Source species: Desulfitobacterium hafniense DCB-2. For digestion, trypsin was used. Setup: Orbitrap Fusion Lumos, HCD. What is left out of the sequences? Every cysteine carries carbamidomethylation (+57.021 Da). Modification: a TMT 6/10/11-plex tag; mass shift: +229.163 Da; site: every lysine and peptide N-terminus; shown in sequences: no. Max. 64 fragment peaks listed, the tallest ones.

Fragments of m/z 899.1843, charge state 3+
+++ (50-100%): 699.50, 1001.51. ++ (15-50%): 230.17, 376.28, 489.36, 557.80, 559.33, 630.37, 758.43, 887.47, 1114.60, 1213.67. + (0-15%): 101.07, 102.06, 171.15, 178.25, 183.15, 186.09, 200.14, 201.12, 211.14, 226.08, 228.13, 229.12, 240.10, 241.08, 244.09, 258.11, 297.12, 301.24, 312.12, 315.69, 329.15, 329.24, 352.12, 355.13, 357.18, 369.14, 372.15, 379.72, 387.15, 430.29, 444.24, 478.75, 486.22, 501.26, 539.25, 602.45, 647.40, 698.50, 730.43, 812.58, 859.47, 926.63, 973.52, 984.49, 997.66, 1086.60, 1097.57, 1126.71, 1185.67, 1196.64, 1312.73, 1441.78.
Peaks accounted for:
  376.28 y1 +K
  489.36 y2 +L
  602.45 y3 +L
  699.50 y4 +P
  812.58 y5 +L
  926.63 y6 +N
  997.66 y7 +A
  1126.71 y8 +E
  329.24 b1 +V
  430.29 b2 +T
  559.33 b3 +E
  630.37 b4 +A
  758.43 b5 +Q
  887.47 b6 +E
  1001.51 b7 +N
  1114.60 b8 +L
  1213.67 b9 +V
  1312.73 b10 +V
  1441.78 b11 +E
  984.49 b7-NH3
  1097.57 b8-NH3
  1196.64 b9-NH3
  301.24 a1
  730.43 a5
  859.47 a6
  973.52 a7
  1086.60 a8
  1185.67 a9
  183.15 int(LP-CO)
  186.09 int(AN)
  200.14 int(NL-CO)
  201.12 int(VE-CO)
  211.14 int(LP)
  226.08 int(EN-H2O)
  228.13 int(NL)
  229.12 int(VE)
  240.10 int(QE-H2O)
  244.09 int(EN)
  258.11 int(QE)
  329.15 int(EAQ)
  357.18 int(ENL)
  369.14 int(EQE-H2O)
  372.15 int(QEN)
  387.15 int(EQE)
  486.22 int(VEQE)
  101.07 imm Q
  102.06 imm E
  230.17 tag ion
Hits: {"VTEAQENLVVEQEANLPLLK": "99%"}
Theoretical neutral mass: 2694.5209 Da
Matched intensity: 87%
Bond coverage: 19 of 19
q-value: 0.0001
From protein: Efflux transporter, RND family, MFP subunit (Dhaf_1550, B8FP75)
Location: 175-194
Protein's organism: Desulfitobacterium hafniense
Observed mass: 2694.531 Da